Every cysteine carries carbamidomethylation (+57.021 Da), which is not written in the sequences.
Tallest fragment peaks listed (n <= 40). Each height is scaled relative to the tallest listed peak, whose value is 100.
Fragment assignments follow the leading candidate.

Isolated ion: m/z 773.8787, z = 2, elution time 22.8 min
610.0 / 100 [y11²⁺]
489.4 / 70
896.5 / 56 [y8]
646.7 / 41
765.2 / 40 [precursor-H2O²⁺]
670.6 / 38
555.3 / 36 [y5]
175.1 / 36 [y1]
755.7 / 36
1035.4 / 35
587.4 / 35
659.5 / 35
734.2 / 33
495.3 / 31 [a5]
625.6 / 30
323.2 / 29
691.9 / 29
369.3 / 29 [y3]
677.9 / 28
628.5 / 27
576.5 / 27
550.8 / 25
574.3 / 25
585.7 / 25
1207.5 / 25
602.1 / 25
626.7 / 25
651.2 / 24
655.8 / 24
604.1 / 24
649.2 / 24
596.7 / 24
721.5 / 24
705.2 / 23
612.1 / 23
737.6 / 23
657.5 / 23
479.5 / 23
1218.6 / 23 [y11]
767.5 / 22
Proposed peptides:
- QAEPPKPEDGEPPR, very likely
Mods: none
Formula: C66H103N19O24
Calculated mass: 1545.7423 Da
Source protein: Protein PRRC2C (Prrc2c, Q3TLH4)
Location: 1352-1365

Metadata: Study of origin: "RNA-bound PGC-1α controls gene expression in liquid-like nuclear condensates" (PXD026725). This sample is of Mus musculus origin. The proteins were cleaved with trypsin. Fragment tolerance: 0.5 m/z.